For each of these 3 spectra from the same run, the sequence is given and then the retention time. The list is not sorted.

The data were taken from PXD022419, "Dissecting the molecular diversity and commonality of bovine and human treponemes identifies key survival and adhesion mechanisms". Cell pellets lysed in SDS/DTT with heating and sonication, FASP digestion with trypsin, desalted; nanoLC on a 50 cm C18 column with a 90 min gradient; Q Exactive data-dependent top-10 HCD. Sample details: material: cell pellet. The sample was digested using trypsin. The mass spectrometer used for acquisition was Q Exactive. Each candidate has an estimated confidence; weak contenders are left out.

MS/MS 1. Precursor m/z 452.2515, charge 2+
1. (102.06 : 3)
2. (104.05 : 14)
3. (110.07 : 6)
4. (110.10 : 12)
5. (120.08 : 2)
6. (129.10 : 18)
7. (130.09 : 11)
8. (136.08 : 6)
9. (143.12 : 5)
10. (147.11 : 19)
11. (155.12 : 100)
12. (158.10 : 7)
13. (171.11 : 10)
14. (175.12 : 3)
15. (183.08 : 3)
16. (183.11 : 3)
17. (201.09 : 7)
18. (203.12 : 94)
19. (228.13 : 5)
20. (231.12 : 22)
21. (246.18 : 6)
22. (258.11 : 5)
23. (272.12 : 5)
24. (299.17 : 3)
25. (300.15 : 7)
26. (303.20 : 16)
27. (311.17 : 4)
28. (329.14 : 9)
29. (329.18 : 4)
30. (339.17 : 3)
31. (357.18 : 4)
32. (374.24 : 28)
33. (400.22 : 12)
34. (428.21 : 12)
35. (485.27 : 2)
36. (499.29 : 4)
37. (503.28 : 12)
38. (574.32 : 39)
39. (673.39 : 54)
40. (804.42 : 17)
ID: VMVAEAGVK, very strong
Marked peaks:
mz,ion
102.06,Imm-E
104.05,Imm-M
129.10,y1-H2O
130.09,y1-NH3
143.12,internal-VA-CO
147.11,y1
171.11,internal-VA
183.08,internal-AE-H2O
201.09,internal-AE
203.12,a2
228.13,internal-AGV
231.12,b2
246.18,y2
258.11,internal-EAG
272.12,internal-AEA
300.15,internal-VAE
303.20,y3
329.14,internal-AEAG
357.18,internal-EAGV
374.24,y4
485.27,y5-H2O
503.28,y5
574.32,y6
673.39,y7
804.42,y8
RT: 31.2 min

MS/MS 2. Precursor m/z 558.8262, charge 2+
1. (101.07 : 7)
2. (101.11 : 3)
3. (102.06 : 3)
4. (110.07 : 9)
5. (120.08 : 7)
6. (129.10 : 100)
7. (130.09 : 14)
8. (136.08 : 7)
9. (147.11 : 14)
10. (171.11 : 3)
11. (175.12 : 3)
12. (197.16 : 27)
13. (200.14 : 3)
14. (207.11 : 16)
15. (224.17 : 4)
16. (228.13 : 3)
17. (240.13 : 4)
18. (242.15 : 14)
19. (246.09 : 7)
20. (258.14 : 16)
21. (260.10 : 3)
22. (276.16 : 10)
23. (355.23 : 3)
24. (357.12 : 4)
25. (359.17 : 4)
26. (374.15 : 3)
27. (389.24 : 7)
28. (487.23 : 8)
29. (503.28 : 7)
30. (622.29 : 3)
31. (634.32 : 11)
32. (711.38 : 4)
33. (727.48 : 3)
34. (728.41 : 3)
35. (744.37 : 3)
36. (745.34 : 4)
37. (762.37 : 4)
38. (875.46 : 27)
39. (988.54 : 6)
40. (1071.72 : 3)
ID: KILQMNIEK, very strong
Marked peaks:
mz,ion
101.07,Imm-Q
101.11,a1
102.06,Imm-E
129.10,y1-H2O
130.09,y1-NH3
147.11,y1
224.17,b2-H2O
258.14,y2-H2O
276.16,y2
355.23,internal-ILQ
359.17,internal-MNI
374.15,internal-QMN
389.24,y3
487.23,internal-LQMN
503.28,y4
634.32,y5
711.38,b6-NH3
728.41,b6
744.37,y6-H2O
745.34,y6-NH3
762.37,y6
875.46,y7
988.54,y8
RT: 36.2 min

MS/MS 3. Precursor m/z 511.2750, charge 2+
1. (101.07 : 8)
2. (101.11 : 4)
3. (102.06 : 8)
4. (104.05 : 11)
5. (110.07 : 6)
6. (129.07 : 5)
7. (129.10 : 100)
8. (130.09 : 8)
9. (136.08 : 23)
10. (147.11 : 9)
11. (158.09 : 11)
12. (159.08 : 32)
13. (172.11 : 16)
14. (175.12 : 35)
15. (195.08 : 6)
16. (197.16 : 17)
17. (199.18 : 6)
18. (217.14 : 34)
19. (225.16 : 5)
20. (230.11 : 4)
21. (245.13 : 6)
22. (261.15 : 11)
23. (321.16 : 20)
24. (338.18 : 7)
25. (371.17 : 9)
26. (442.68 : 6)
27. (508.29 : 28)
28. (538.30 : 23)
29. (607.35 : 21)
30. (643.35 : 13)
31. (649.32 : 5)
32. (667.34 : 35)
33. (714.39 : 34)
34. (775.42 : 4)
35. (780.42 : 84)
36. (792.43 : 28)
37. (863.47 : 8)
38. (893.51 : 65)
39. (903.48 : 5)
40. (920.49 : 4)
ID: TGAGQVGIYR, very strong
Marked peaks:
mz,ion
101.07,Imm-Q
136.08,Imm-Y
158.09,y1-NH3
159.08,b2
175.12,y1
230.11,b3
321.16,y2-NH3
338.18,y2
508.29,y4
607.35,y5
667.34,b8-NH3
792.43,y7
863.47,y8
920.49,y9
RT: 33.1 min